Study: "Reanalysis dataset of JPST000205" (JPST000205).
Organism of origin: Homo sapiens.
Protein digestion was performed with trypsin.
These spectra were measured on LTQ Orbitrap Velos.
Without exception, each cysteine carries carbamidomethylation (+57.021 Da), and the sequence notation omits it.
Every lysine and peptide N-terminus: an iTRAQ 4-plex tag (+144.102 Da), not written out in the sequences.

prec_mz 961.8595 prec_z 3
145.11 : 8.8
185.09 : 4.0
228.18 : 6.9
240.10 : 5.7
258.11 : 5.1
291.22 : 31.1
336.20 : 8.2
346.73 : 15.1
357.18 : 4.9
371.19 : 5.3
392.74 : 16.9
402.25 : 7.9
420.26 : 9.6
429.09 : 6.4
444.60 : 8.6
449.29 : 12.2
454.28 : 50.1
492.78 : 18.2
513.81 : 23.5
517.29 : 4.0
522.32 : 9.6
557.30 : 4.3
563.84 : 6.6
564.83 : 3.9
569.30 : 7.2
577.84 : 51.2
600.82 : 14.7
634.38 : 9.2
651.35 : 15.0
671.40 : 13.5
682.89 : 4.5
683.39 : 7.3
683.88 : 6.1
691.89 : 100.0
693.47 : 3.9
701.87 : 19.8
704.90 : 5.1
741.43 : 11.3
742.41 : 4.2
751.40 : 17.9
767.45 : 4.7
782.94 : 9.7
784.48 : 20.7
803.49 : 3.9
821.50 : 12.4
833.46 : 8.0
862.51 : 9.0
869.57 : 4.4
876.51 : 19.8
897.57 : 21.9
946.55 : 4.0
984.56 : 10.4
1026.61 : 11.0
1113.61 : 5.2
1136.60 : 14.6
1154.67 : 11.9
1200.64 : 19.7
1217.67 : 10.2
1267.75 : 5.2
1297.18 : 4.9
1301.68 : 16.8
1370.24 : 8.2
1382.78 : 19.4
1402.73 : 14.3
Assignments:
- y(1) +K, 291.22
- y(2) +E, 420.26
- y(3)^2 +K, 346.73
- y(4) +E, 821.50
- y(5) +Y, 984.56
- y(5)^2, 492.78
- y(6) +E, 1113.61
- y(6)^2, 557.30
- y(7) +S, 1200.64
- y(7)^2, 600.82
- y(8) +T, 1301.68
- y(8)^2, 651.35
- y(9) +T, 1402.73
- y(9)^2, 701.87
- y(10)^2 +V, 751.40
- b(4), 671.40
- b(4)^2, 336.20
- b(5) +I, 784.48
- b(5)^2, 392.74
- b(6) +I, 897.57
- b(6)^2, 449.29
- b(7) +E, 1026.61
- b(7)^2, 513.81
- b(8) +Q, 1154.67
- b(8)^2, 577.84
- b(9) +L, 1267.75
- b(9)^2, 634.38
- b(10) +D, 1382.78
- b(10)^2, 691.89
- b(11)^2 +V, 741.43
- b(19)^2, 1297.18
- y(2)-H2O, 402.25
- y(4)-H2O, 803.49
- b(5)-NH3, 767.45
- b(10)-H2O^2, 682.89
- b(12)-H2O^2, 782.94
- b(13)-H2O^2, 833.46
- a(6), 869.57
- internal QE-H2O, 240.10
- internal QE, 258.11
- internal QLD, 357.18
- internal IQE, 371.19
- tag ion, 145.11
- b(10)-H2O^2+i, 683.39
- b(10)-H2O^2+2i, 683.88
Rank 1: RIQEIIEQLDVTTSEYEKEK
Match confidence: 99%
Other candidates: none close
Mods: only the fixed ones
Monoisotopic mass: 2882.5602 Da
Precursor error: -1.2 ppm
Intensity explained: 78%
Backbone bonds with an ion: 16 of 19
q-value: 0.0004
Protein match: 60 kDa heat shock protein, mitochondrial (HSPD1, P10809)
Protein positions: 370-389
Organism: Homo sapiens
Neutral mass: 2882.557 Da
Order taken from the database: R1-E4